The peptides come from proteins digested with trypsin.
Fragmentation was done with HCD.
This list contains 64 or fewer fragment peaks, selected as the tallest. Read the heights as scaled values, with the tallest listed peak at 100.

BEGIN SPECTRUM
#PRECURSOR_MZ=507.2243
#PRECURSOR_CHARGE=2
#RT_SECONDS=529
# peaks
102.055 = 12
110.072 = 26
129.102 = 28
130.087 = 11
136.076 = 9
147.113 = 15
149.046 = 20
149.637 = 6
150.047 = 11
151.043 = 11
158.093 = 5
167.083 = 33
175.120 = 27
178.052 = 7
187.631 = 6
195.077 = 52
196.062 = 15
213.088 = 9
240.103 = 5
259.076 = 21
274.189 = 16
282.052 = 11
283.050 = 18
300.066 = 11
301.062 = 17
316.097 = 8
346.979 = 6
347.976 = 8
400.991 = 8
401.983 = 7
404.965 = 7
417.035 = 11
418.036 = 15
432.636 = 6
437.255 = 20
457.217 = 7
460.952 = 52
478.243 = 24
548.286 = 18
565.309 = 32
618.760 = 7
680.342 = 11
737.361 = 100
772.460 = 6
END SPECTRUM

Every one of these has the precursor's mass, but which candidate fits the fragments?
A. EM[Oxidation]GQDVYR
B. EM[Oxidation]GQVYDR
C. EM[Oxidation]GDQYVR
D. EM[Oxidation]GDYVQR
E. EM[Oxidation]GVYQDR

C, EM[Oxidation]GDQYVR. Count of matched b and y ions: 4 for A, 3 for B, 6 for C, 4 for D and 3 for E.

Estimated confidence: high
Labelled peaks:
- a1, 102.06
- imm Y, 136.08
- y1-NH3, 158.09
- y1, 175.12
- b2-CH4SO, 213.09
- b2-H2O, 259.08
- y2, 274.19
- b3-H2O, 316.10
- y3, 437.26
- y4-NH3, 548.29
- y4, 565.31
- y5, 680.34
- y6, 737.36